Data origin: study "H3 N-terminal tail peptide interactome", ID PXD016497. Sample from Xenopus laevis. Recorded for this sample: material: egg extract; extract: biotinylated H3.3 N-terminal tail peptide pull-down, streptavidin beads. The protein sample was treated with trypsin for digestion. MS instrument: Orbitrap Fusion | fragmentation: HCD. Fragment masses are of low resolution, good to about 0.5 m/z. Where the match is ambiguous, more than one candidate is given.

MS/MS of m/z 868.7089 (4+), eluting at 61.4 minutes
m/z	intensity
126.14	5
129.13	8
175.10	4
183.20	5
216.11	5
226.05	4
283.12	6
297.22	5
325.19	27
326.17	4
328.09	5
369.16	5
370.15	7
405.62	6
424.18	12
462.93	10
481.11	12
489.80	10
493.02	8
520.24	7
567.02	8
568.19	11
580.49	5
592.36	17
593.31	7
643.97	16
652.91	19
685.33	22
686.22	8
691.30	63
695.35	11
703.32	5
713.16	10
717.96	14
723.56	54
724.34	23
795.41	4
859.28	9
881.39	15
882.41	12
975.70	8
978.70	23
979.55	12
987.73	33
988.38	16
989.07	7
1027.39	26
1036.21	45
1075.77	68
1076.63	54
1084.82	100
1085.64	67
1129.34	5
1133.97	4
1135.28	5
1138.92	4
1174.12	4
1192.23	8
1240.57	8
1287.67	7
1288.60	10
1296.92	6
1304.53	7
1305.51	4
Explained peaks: [(175.10, "y1"), (216.11, "b2"), (369.16, "y3"), (370.15, "b4"), (462.93, "y7^2"), (481.11, "b5-17"), (489.80, "b10^2"), (520.24, "y8^2"), (568.19, "b6-17"), (652.91, "b13^2 or y18-18^3"), (691.30, "y19^3"), (695.35, "b7-18"), (713.16, "b7 or y12^2"), (723.56, "y20^3"), (795.41, "y6"), (881.39, "b9"), (978.70, "y18-18^2 or b10"), (987.73, "y18^2"), (1036.21, "y19^2"), (1075.77, "y20-18^2"), (1084.82, "y20^2"), (1304.53, "b13"), (1305.51, "b13 M+1")]
Proposed peptide: QSGPQSQPAPLNVPPPAAPVLGTIN(deam)DENRRPPR (prob. 75%) / anything else (prob. 25%)